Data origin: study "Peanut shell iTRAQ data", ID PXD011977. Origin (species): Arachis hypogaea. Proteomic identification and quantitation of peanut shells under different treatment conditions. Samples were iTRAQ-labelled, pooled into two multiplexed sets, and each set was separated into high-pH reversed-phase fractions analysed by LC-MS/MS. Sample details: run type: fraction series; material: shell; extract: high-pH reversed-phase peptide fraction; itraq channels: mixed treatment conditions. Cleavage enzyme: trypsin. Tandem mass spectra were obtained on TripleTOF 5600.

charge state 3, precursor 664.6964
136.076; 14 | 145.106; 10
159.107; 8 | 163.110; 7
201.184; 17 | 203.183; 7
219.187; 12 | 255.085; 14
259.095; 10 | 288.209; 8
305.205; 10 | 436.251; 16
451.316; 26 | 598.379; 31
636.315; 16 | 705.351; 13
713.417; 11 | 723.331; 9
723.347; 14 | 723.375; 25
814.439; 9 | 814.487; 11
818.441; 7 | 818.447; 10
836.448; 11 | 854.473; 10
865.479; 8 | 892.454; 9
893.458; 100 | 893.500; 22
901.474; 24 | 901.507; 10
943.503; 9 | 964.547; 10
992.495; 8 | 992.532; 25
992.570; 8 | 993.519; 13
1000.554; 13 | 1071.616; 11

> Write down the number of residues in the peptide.
Residue count: 13.

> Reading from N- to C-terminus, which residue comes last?
Lysine, symbol K.

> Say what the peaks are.
436.251: b1, 451.316: y1, 598.379: y2, 705.351: b4-18, 713.417: y3, 723.375: b4, 818.441: b5-18, 836.448: b5, 893.458: b6, 901.507: y5, 992.532: b7, 1000.554: y6

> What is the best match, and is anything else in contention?
[iTRAQ8plex]-MAESLGVVSTDFK[iTRAQ8plex]
P(correct): 99%
Other possibilities: -

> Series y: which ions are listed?
y1, y2, y3, y5 and y6.

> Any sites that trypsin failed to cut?
Zero.